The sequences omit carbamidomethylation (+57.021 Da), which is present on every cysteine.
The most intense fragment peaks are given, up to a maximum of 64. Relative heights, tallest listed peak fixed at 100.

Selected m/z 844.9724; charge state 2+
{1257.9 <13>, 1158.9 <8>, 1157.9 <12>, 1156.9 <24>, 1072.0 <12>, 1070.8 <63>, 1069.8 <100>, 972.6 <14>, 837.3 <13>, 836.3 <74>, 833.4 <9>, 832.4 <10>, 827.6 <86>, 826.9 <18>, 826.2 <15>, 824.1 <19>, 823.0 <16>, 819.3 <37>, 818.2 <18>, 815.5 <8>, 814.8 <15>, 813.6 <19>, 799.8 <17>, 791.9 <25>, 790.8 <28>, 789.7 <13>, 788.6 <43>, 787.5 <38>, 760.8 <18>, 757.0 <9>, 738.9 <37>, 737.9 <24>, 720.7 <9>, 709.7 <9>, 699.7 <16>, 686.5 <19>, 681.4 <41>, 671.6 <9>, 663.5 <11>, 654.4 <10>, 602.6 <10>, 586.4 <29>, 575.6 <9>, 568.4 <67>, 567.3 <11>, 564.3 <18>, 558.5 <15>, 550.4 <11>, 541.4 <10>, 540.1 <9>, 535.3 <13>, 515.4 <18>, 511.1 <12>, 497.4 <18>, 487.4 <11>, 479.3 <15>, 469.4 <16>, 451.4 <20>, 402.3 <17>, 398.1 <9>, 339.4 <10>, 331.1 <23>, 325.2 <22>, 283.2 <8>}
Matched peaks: 686.5 -> y(6), 787.5 -> y(7), 972.6 -> y(9), 1069.8 -> y(10), 1156.9 -> y(11), 1257.9 -> y(12), 709.7 -> y(13)++, 788.6 -> y(15)++, 469.4 -> y(4)-NH3, 515.4 -> b(5)-H2O, 836.3 -> prec-H2O++, 1070.8 -> y(10) M+1, 1157.9 -> y(11) M+1
Peptide: ITGCTSPGKTVTIVVR (99%)
Modifications: only the fixed ones | Calculated monoisotopic mass: 1687.9291 Da | Intensity explained: 32% | Precursor neutral mass: 1687.930 Da | Order not fixed by the main ion series: T2-G3, G8-K9, V11-R16

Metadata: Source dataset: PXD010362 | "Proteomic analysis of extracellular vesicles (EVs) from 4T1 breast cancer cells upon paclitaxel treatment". The sample originates from Mus musculus. Sample conditions: strain: 4T1; material: extracellular vesicles; treatment: paclitaxel; time: 72 h; medium: EV-depleted medium with 5% FBS. The instrument in this experiment was LTQ Orbitrap Elite. Fragment masses are of low resolution, good to about 0.5 m/z.